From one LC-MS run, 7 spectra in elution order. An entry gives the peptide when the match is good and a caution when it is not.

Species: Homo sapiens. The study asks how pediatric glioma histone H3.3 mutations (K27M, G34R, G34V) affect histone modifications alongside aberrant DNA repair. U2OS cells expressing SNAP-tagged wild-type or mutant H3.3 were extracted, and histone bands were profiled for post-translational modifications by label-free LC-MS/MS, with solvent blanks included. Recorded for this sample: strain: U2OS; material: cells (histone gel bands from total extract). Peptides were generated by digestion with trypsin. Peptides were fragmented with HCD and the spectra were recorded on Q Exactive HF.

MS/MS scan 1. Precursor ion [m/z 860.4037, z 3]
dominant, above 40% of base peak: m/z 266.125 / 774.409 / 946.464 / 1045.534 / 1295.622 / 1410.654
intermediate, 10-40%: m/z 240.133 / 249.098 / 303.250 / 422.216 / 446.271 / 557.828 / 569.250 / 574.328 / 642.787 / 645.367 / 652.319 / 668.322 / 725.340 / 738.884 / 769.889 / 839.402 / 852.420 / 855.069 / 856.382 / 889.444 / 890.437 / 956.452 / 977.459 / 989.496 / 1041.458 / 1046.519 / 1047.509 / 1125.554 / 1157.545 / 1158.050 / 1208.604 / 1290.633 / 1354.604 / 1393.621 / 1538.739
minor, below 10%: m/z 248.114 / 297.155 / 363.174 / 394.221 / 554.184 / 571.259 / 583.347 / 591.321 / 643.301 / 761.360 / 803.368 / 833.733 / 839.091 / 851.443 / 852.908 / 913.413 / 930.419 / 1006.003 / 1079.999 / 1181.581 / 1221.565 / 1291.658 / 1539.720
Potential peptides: {"HQGVM[+15.9949]VGMGQKDSYVGDEAQSK[+56.0262]R": "good"}
Precursor error: -0.4 ppm | Backbone bonds with an ion: 19 of 22 | Observed mass: 2578.189 Da
Ion assignments: y8 946.464, y11 1295.622, y12 1410.654, b2 266.125, y9 1045.534, y6 774.409, b2-NH3 249.098, y10 1208.604, b10 1041.458, y5 645.367, y21 2+ 13C 1158.050, b12 2+ 642.787, b6 668.322, y13 1538.739, b4 422.216, b8 856.382, b10-CH4SO 977.459, b5 569.250, y13 2+ 769.889, b7 725.340, y7 889.444, y3 446.271, y12-NH3 1393.621, y17 2+ 956.452, y21 2+ 1157.545, b13-NH3 1354.604, y4 574.328, b9 913.413, a4 394.221, b7 2+ 363.174, y13-NH3 2+ 761.360, b2-H2O 248.114, y22 2+ 1221.565

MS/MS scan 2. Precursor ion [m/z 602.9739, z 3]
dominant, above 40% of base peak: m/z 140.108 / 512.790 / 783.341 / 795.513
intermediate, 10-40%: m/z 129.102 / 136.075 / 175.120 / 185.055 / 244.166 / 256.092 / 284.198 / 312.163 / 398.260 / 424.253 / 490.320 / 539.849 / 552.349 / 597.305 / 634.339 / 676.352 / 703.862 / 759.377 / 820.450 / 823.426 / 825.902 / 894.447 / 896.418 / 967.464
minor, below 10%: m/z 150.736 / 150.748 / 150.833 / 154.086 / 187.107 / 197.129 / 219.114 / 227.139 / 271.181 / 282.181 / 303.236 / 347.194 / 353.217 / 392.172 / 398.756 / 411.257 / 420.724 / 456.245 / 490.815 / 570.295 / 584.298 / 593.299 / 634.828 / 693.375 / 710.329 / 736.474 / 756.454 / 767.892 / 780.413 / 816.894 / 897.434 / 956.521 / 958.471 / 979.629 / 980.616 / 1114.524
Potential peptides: {"SN[-17.0265]AQRQDIAFAYQRR": "tentative", "SNAQRQ[-17.0265]DIAFAYQRR": "speculative"}
The doubt is over which residue is modified.
Observed mass: 1805.900 Da
Ion assignments (top candidate): b7 783.341, y8 2+ 512.790, y1 175.120, b9 967.464, y5-NH3 676.352, y6-NH3 823.426, precursor-NH3 3+ 597.305, y10 2+ 634.339, y11-NH3 2+ 703.862, b2 185.055, b8 896.418, y7-NH3 894.447, immonium Y 136.075, b3 256.092, b14 2+ 816.894, y12-NH3 2+ 767.892, b7 2+ 392.172, y6 2+ 420.724, int(AF) 219.114, y5 693.375, y5 2+ 347.194, b10 1114.524, y9 2+ 570.295, y7 2+ 456.245

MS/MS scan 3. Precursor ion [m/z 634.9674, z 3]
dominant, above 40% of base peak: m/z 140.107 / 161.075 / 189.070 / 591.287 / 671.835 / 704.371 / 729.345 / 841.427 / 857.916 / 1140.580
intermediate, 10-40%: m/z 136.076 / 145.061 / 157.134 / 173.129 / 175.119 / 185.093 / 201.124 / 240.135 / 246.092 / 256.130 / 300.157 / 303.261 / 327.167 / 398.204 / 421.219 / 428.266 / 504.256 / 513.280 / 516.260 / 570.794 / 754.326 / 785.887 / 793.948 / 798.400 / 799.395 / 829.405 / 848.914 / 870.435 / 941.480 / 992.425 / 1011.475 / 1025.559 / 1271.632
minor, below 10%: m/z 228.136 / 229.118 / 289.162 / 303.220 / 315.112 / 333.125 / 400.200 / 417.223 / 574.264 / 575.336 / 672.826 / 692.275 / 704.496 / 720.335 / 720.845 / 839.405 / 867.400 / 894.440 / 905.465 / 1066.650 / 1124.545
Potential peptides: {"GMGSLDAMDK[+56.0262]HLSSQNR": "good"}
Precursor error: +4.2 ppm | Backbone bonds with an ion: 15 of 16 | Protein: Inosine-5'-monophosphate dehydrogenase 2 (IMPDH2, P12268) | Observed mass: 1901.880 Da
Ion assignments: y5 591.287, y12 2+ 729.345, y15 2+ 857.916, y6 704.371, y7 841.427, a2 161.075, y11 2+ 671.835, b2 189.070, y9 1140.580, y13 2+ 785.887, y8 2+ 513.280, y1 175.119, y4 504.256, y8 1025.559, y10 1271.632, int(SL-CO) 173.129, y14 2+ 829.405, y9 2+ 570.794, y15-H2O 2+ 848.914, int(SL) 201.124, b3 246.092, y7 2+ 421.219, int(DK[+56.0262]) 300.157, int(GS) 145.061, y3-NH3 400.200, int(LD) 229.118, y2 289.162, y3 417.223, b4 333.125, y12-H2O 2+ 720.335, b4-H2O 315.112, y5-NH3 574.264

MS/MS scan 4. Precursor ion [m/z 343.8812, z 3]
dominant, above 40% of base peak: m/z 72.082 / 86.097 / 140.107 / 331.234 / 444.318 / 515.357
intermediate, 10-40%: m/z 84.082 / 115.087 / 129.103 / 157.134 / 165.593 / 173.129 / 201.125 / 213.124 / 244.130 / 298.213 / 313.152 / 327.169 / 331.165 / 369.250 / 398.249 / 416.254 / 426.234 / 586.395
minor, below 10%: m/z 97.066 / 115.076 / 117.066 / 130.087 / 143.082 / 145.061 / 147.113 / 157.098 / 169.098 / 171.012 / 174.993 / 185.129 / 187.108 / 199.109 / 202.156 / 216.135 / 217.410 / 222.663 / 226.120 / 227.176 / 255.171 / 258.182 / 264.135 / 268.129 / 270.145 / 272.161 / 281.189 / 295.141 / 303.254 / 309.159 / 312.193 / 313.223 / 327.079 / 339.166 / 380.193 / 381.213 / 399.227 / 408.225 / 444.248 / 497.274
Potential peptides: {"SGVSLAALK[+56.0262]K": "good"}
Precursor error: -1.2 ppm | Backbone bonds with an ion: 8 of 9 | Observed mass: 1028.622 Da
Ion assignments: immonium L/I 86.097, y2 331.234, y4 515.357, y3 444.318, immonium V 72.082, immonium K-NH3 84.082, b4-H2O 313.152, b3 244.130, int(LA-CO) 157.134, b4 331.165, y5 586.395, int(LK[+56.0262]) 298.213, int(ALK[+56.0262]) 369.250, y1-H2O 129.103, b5-H2O 426.234, int(SL-CO) 173.129, int(AA-CO) 115.087, a5 416.254, int(SL) 201.125, b5 444.248, int(VS) 187.108, y1 147.113, y2-H2O 313.223, b2 145.061, int(LA) 185.129, b3-H2O 226.120, y4 2+ 258.182, y3 2+ 222.663, int(AA) 143.082, a2 117.066, b6-H2O 497.274, int(SLA) 272.161, int(GV) 157.098, y1-NH3 130.087, int(VS-H2O) 169.098, a3 216.135

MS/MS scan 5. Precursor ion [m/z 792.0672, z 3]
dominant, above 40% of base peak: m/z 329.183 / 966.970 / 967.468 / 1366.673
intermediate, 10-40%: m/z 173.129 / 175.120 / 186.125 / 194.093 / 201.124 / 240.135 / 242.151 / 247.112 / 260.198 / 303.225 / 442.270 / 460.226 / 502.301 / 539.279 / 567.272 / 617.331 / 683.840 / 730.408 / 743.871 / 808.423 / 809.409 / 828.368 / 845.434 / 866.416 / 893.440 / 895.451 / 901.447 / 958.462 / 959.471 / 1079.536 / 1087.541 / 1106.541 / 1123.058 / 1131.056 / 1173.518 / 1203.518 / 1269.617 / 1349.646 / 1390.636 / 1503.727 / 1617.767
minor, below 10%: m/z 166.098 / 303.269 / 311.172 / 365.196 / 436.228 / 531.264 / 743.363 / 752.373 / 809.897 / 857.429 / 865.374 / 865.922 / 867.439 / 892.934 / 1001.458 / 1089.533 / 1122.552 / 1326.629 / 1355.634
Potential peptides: {"ISGK[+56.0262]MALNHPYFNDLDNQIK": "good"}
Precursor error: +0.4 ppm | Backbone bonds with an ion: 16 of 19 | Protein: Cyclin-dependent kinase 1 (CDK1, P06493) | Observed mass: 2373.180 Da
Ion assignments: y11 1366.673, y16 2+ 13C 967.468, int(SGK[+56.0262]) 329.183, y16 2+ 966.970, y19 2+ 1131.056, y15 2+ 901.447, int(GK[+56.0262]) 242.151, a2 173.129, y4 502.301, y18 2+ 1087.541, b2 201.124, y8 959.471, y9 1106.541, y6 730.408, y10 1269.617, y19-NH3 2+ 13C 1123.058, y12 1503.727, y7 845.434, y2 260.198, y11 2+ 683.840, y11-NH3 1349.646, y5 617.331, y12-H2O 2+ 13C 743.871, y16-NH3 2+ 958.462, b4 442.270, int(SGK[+56.0262]M) 460.226, y13 1617.767, b3-H2O 240.135, y15-NH3 2+ 13C 893.440, int(ALNH) 436.228, y19-NH3 2+ 1122.552, y12-H2O 2+ 743.363, y14 2+ 865.922, int(SGK[+56.0262]-H2O) 311.172, y14-NH3 2+ 857.429, y12 2+ 752.373, y15-NH3 2+ 892.934, int(LNH) 365.196, y9-NH3 1089.533

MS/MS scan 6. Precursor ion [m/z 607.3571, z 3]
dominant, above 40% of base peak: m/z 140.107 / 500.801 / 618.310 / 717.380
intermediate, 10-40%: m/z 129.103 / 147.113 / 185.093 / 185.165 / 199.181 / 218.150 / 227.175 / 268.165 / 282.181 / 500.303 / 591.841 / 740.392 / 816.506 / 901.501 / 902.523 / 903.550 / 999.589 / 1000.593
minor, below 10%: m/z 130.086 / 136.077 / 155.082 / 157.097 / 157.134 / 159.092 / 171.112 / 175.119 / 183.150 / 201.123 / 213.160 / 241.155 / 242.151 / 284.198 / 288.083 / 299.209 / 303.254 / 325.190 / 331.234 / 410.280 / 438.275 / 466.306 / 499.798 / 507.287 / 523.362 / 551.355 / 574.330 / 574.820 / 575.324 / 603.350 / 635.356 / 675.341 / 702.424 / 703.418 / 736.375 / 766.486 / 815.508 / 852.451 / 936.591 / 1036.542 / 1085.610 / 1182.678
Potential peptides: {"IGPLGLSPK[+56.0262]K[+56.0262]VGDDIAK": "good"}
Precursor error: +2.2 ppm | Backbone bonds with an ion: 11 of 16 | Protein: Large ribosomal subunit protein uL11 (RPL12, P30050) | Observed mass: 1819.049 Da
Ion assignments: y6 618.310, y7 717.380, y8 901.501, y10 2+ 591.841, y1-H2O 129.103, y1 147.113, y2 218.150, b3 268.165, y3 331.234, int(PK[+56.0262]K[+56.0262]) 466.306, y2-NH3 201.123, b2 171.112, b5 438.275, int(GPLG) 325.190, y1-NH3 130.086, int(GDD) 288.083, int(LGL) 284.198, b6 551.355, y10 1182.678, y11 2+ 635.356, a6 523.362

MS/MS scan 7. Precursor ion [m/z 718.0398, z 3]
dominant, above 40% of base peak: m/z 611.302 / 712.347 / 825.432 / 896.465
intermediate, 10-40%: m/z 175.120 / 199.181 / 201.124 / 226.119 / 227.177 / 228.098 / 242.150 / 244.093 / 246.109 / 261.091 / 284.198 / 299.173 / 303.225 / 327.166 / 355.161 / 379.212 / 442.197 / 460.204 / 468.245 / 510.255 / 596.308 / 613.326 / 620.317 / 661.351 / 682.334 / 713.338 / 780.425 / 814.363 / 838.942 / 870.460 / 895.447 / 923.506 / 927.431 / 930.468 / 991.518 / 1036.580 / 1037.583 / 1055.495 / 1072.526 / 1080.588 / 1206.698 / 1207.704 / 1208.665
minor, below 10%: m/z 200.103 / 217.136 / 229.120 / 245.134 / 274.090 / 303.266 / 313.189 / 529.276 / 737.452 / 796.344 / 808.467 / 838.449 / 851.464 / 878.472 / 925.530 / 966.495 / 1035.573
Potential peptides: {"SGTVDP[+15.9949]QELQK[+56.0262]ALTTMGFR with an M+1 precursor": "tentative"}
Observed mass: 2151.098 Da (M+1 peak)
Ion assignments: y6 712.347, y8 896.465, y7 825.432, y5 611.302, y9 1080.588, y1 175.120, y3 379.212, y4 510.255, b5-H2O 442.197, b4-H2O 327.166, b3 246.109, b3-H2O 228.098, y10 1208.665, b5 460.204, y15-NH3 2+ 895.447, int(TV) 201.124, y10-NH3 2+ 596.308, int(LQ) 242.150, y8-H2O 878.472, int(QK[+56.0262]) 313.189